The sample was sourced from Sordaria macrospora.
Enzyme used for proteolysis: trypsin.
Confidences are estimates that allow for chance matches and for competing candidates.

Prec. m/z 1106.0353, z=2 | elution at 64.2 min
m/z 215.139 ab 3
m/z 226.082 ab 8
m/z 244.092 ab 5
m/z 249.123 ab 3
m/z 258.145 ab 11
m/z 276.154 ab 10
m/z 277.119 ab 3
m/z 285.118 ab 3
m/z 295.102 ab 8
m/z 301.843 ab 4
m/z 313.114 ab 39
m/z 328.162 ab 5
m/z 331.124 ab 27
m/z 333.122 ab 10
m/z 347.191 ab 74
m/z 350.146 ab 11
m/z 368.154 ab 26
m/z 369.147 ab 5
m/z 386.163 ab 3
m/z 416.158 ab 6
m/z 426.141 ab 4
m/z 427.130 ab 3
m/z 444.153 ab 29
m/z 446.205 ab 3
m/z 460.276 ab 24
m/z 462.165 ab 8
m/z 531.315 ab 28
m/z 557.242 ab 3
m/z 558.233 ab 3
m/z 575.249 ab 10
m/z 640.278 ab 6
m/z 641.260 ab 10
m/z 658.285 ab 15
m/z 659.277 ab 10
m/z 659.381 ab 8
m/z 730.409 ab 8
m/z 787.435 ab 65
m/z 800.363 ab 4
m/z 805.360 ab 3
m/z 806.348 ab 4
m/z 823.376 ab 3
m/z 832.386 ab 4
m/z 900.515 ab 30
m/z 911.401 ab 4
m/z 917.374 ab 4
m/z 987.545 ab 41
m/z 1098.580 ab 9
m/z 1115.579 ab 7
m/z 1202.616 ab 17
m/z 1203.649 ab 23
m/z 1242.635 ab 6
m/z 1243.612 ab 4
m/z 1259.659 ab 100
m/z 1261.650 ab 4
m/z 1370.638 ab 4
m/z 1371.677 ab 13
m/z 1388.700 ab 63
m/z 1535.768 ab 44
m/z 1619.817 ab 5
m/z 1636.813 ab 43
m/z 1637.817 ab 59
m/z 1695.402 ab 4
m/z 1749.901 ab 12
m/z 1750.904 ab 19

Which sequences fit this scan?
* ENSMLTFEGSQSLGAQAIAEK	99%

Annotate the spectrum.
1259.659 y13; 347.191 y3; 787.435 y8; 1388.700 y14; 1637.817 y16+i; 1535.768 y15; 1636.813 y16; 987.545 y10; 313.114 b3-H2O; 900.515 y9; 444.153 b4-H2O; 531.315 y5; 331.124 b3; 460.276 y4; 1750.904 y17+i; 658.285 b6-H2O; 1371.677 y14-NH3; 1749.901 y17; 258.145 y2-H2O; 276.154 y2; 333.122 internal-NSM; 575.249 b5; 1098.580 y11-NH3; 462.165 b4; 730.409 y7; 226.082 b2-H2O; 1242.635 y13-NH3; 244.092 b2; 328.162 internal-GAQA; 249.123 internal-TF; 215.139 internal-LT; 446.205 internal-NSML; 277.119 internal-FE; 805.360 b7-H2O; 557.242 b5-H2O

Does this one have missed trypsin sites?
None present.

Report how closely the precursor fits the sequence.
The calculated m/z comes out at 1106.0335, for an error of +1.6 ppm.